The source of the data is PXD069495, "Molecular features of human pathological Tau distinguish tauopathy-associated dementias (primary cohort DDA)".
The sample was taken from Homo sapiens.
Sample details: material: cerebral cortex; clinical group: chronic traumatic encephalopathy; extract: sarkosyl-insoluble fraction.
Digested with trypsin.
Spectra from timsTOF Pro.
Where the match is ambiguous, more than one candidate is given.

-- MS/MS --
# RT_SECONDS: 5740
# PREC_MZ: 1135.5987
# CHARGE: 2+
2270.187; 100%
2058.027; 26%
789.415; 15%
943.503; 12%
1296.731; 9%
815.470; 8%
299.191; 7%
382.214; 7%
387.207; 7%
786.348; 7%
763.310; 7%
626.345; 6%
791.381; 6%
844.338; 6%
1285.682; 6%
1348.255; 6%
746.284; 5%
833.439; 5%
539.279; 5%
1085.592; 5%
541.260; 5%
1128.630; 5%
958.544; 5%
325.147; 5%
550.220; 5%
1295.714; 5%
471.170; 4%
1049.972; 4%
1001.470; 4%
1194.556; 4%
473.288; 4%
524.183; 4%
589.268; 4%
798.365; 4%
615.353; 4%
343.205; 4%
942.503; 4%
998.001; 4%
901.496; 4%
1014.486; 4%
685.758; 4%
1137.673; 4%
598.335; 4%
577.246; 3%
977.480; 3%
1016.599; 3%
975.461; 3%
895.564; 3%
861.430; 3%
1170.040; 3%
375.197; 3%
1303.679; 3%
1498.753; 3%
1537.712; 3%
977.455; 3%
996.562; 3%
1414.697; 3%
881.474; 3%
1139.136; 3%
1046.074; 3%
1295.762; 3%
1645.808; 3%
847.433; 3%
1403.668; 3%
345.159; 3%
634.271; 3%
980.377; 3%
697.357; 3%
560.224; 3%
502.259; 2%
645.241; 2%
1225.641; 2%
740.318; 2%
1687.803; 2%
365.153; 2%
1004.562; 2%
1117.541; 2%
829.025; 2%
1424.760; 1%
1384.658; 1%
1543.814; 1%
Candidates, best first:
  LVC[Propionamide]PAAYGEPLQAAASALGAAVR | 0.90
Elemental formula: C100H164N28O30S
Backbone bonds with an ion: 8 of 22
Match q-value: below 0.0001
Source protein: 40-kDa huntingtin-associated protein (F8A1, P23610)
Position in protein: 108-130
Observed mass: 2269.183 Da
Stretches of unproven order: L1-V2, P4-A6, Y7-G8, P10-L11, Q12-A14, A15-L18, G19-R23
Fragment assignments: y5 = 473.29 | y9 = 815.47 | y12 = 1085.59 | y14 = 1295.76 | y15 = 1424.76 | y20 2+ = 942.50 | y21 = 2058.03 | b3 = 387.21 | b6 = 626.35 | b9 = 975.46 | a6 = 598.34 | prec = 2270.19